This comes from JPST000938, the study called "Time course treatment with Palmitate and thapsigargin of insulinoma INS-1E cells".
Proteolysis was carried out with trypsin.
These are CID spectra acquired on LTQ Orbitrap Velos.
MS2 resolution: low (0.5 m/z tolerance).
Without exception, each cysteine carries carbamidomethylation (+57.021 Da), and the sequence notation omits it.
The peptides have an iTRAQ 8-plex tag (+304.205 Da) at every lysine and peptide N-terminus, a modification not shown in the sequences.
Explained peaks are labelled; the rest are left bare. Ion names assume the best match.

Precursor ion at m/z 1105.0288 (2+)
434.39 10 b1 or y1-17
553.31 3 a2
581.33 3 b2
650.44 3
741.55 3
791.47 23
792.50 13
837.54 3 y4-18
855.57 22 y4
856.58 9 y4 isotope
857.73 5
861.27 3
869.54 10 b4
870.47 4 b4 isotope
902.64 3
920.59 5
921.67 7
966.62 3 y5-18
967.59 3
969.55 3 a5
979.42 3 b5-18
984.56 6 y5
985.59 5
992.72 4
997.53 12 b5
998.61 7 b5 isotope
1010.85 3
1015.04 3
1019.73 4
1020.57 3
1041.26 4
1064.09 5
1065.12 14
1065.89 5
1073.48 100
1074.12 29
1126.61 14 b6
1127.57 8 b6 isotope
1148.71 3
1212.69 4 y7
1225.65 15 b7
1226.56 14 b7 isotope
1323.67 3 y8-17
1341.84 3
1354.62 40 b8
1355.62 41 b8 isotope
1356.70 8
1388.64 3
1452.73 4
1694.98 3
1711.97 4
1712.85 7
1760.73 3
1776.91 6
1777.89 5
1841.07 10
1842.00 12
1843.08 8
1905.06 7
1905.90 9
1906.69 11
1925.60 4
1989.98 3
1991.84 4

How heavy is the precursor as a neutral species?
Multiplying (m/z − 1.00728) by 2 gives a neutral mass of 2208.043 Da.

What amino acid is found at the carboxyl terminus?
Lysine, symbol K.

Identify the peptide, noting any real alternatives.
EFCQQEVEPM(+15.99)CK, probability 99%

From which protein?
Ubiquitin thioesterase OTUB1 (Otub1, B2RYG6, Rattus norvegicus), residues 202 to 213 (shared; other genes: 1).